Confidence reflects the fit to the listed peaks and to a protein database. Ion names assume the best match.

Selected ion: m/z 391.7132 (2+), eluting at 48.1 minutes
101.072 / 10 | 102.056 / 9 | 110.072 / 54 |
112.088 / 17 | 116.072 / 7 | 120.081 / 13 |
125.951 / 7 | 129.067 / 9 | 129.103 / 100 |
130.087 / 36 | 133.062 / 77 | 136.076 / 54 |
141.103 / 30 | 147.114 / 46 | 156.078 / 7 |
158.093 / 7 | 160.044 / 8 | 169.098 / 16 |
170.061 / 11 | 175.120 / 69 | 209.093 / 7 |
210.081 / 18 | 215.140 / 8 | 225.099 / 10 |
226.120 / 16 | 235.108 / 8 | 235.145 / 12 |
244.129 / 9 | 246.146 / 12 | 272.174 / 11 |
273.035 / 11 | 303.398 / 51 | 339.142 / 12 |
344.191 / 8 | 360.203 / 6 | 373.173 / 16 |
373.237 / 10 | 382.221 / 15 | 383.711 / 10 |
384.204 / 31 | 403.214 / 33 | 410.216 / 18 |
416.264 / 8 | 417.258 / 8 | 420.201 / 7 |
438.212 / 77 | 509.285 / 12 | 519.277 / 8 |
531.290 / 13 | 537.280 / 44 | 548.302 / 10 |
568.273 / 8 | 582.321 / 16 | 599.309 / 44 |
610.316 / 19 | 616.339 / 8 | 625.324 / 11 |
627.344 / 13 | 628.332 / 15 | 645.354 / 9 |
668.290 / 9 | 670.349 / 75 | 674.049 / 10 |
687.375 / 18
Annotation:
133.062 y(1)
246.146 y(2)
645.354 y(6)
225.099 b(2)
339.142 b(3)
438.212 b(4)
537.280 b(5)
627.344 y(6)-H2O
628.332 y(6)-NH3
420.201 b(4)-H2O
410.216 a(4)
509.285 a(5)
110.072 Imm-H
Ranked matches:
1. HSNVVIN - confident, 98%
PTMs: none; Molecular formula: C33H55N11O11; Precursor error: +4.6 ppm; Backbone bonds with an ion: 6 of 6; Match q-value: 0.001; Precursor neutral mass: 781.412 Da

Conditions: The sample material stems from Drosophila melanogaster. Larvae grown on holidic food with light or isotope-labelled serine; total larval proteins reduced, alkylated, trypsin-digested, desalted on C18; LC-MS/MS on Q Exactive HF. Enzyme: trypsin. Fragmentation was carried out by HCD.